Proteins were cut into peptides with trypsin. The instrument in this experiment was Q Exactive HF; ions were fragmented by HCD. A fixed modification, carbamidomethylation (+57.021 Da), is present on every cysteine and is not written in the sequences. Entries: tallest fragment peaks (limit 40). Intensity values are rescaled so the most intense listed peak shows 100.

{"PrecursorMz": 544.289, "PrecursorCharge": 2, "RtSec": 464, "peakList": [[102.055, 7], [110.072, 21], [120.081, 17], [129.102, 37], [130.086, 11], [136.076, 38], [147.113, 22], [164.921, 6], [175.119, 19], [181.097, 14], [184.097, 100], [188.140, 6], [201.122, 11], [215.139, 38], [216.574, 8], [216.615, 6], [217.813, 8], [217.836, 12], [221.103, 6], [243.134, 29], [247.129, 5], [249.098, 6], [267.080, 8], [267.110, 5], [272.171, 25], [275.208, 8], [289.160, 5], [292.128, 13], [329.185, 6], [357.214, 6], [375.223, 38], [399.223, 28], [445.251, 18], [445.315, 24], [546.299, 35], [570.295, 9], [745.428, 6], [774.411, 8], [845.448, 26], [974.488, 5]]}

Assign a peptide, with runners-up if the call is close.
1. LEAK(+100.02)TGVNR, probability 99%

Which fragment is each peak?
215.139,a(2)
546.299,y(5)
243.134,b(2)
845.448,y(7)
175.119,y(1)
445.251,y(4)
774.411,y(6)
102.055,immonium E
974.488,y(8)
289.160,y(2)

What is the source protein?
Receptor expression-enhancing protein 5 (Reep5, Q60870), residues 22 to 30.

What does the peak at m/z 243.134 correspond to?
Identity of m/z 243.134: b(2) - the first 2 residues (LE), charge 1+.